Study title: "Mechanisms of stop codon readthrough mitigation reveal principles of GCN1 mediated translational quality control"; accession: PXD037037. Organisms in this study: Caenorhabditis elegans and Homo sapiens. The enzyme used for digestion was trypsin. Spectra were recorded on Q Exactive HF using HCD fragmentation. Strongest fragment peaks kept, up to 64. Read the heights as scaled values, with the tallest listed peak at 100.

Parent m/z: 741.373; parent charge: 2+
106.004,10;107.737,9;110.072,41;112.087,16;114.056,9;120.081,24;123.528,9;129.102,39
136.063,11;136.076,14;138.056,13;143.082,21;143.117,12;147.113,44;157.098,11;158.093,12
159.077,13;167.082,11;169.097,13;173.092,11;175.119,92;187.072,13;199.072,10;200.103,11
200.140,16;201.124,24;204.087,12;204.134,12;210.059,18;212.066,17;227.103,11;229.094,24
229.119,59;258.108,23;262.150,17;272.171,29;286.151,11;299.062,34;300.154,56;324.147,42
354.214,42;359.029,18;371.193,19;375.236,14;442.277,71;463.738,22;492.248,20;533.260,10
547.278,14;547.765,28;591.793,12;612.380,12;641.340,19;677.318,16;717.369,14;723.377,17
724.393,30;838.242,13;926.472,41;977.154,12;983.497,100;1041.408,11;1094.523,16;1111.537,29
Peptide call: IDAAQGPSTHEISR
Probability: 0.99
Other contenders: nothing close
Modified residues: none; Share of listed intensity explained: 50%; Cleavages seen: 9 of 13; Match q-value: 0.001; Order not shown by the fragments: I1-D2, P7-T9, H10-E11
Fragment matches:
  983.497 y9
  175.119 y1
  229.119 b2
  300.154 b3
  110.072 Imm-H
  926.472 y8
  1111.537 y10
  547.765 y10-NH3²⁺
  201.124 a2
  258.108 internal DAA
  463.738 y8²⁺
  143.082 internal AA
  492.248 y9²⁺
  641.340 y5
  371.193 b4
  262.150 y2
  1094.523 y10-NH3
  112.087 Imm-R-NH3
  375.236 y3
  547.278 y10-H2O²⁺
  159.077 internal DA-CO
  187.072 internal DA
  591.793 y11²⁺
  158.093 y1-NH3
  200.103 internal AQ